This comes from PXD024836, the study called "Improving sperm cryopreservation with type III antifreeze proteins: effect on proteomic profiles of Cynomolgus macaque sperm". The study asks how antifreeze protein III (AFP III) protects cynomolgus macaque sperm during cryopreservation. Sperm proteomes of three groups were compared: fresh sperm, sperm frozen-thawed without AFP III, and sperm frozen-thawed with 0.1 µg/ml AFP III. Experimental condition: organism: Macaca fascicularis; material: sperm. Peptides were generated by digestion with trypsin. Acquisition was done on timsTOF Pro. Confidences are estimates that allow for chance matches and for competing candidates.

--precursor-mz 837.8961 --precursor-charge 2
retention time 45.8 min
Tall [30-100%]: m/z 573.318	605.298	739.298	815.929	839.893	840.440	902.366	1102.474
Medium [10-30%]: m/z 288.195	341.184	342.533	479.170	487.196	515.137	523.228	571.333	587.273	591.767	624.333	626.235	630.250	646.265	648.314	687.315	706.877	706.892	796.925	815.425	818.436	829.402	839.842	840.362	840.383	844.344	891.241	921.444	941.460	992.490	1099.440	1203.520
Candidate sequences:
1) SAISLTSLYTDSC[+57.0215]TR, 0.90
Mods: carbamidomethylation on C13 | Elemental formula: C69H115N19O27S | Precursor error: -9.2 ppm | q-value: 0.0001 | Specificity: one end was not made by the enzyme | Residues the ladder does not order: S1-L5, S7-L8, T10-D11, S12-R15
Peak labels:
ion	m/z
b_4-18	341.184
y_4	523.228
b_6	573.318
y_6	739.298
y_7	902.366
y_9	1102.474
y_10	1203.520